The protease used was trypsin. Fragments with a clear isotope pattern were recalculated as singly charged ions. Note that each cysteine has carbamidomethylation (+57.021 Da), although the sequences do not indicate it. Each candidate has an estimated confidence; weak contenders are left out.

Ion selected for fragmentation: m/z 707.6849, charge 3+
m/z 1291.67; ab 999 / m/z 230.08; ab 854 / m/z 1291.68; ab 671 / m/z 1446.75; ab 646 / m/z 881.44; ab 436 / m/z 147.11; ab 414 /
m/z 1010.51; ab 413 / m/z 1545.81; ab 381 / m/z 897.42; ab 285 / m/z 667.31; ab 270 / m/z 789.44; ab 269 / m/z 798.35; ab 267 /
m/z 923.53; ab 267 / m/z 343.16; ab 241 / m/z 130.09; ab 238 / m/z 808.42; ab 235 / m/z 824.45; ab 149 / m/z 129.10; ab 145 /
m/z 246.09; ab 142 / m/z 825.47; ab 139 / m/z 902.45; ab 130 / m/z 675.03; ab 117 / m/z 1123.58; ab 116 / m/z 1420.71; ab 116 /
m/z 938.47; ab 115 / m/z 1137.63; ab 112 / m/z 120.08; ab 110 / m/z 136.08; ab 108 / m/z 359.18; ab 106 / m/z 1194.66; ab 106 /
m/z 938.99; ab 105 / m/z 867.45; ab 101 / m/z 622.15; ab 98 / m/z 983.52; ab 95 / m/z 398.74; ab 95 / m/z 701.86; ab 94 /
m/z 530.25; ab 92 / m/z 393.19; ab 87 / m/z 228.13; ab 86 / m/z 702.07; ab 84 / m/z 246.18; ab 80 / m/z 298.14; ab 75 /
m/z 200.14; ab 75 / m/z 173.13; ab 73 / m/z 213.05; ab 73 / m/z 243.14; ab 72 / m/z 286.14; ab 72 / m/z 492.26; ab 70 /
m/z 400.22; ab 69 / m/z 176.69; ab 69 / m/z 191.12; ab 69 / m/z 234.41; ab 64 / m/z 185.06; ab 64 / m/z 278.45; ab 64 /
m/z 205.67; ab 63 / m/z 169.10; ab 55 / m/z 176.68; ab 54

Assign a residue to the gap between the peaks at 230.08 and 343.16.
The step is 113.08; leucine or isoleucine (L/I) has residue mass 113.08 and matches it.

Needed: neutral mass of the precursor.
A neutral mass of 2120.033 Da follows from (m/z − 1.00728) × 3.

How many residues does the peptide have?
Residue count: 18.

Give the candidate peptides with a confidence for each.
1. DNIMNIEPAILVMHHSMR [99%]

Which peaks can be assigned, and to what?
y3 (393.19) | y4 (530.25) | y5 (667.31) | y6 (798.35) | y7 (897.42) | y8 (1010.51) | y9 (1123.58) | y11 (1291.68) | y12 (1420.71) | b2 (230.08) | b3 (343.16) | y12-H2O^2 (701.86) | y15-NH3^2 (881.44) | b2-NH3 (213.05) | internal EPA (298.14) | internal NIM (359.18)

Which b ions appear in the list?
b2 and b3.